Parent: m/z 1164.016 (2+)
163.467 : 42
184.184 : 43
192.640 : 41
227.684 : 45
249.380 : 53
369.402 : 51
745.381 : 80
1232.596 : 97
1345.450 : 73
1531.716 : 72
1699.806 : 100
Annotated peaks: 745.381 (y7) | 1232.596 (y11) | 1531.716 (y14) | 1699.806 (y16)
Leading candidate: DYEGYPAPAMPDFQPGDTTVR
Assignment confidence: 0.60
Close rivals: something unlisted [0.40]
Neutral mass: 2326.017 Da

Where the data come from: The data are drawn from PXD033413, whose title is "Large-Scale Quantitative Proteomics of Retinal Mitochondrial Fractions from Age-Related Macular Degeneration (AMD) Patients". Sample from Homo sapiens. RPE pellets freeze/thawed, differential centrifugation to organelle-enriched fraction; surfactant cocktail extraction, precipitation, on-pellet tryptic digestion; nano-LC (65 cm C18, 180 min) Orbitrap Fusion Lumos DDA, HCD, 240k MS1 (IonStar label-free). Conditions of this sample: material: retinal pigment epithelium, organelle-enriched fraction; clinical group: no AMD (Minnesota Grading System stage 1). Protease for the digest: trypsin. Source instrument: Orbitrap Fusion Lumos.